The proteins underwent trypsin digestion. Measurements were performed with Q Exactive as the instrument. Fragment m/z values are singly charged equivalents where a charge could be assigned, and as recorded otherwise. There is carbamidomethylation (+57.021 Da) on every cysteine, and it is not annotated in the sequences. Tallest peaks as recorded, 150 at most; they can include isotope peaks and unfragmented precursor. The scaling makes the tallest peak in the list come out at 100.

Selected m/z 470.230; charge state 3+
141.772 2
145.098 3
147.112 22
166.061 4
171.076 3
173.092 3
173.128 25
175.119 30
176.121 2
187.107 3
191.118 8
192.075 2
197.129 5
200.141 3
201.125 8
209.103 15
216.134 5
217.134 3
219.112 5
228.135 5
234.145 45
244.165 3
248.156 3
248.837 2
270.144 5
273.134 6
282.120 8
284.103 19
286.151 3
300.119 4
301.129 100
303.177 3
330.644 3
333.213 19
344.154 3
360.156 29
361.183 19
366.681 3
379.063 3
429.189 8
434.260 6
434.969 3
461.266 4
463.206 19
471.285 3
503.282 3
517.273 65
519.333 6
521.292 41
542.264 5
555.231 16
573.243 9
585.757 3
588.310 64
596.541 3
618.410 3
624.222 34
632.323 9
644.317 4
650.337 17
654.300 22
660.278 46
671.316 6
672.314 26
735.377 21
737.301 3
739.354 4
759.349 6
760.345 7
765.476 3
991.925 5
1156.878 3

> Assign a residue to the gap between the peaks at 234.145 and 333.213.
The gap amounts to 99.068; the matching residue is valine (V) at residue mass 99.068.

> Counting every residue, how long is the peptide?
Its length is 12 residues.

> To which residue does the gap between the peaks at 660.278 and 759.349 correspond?
A difference of 99.071 is observed; it matches valine (V), residue mass 99.068.

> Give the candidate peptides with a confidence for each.
YHPFDVESTVSK, near certain, 99%

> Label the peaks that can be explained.
147.112 y1, 216.134 y2-H2O, 234.145 y2, 273.134 a2, 301.129 b2, 330.644 b5^2, 333.213 y3, 360.156 int(PFD), 434.260 y4, 503.282 y5-H2O, 521.292 y5, 632.323 y6-H2O, 650.337 y6, 660.278 b5, 759.349 b6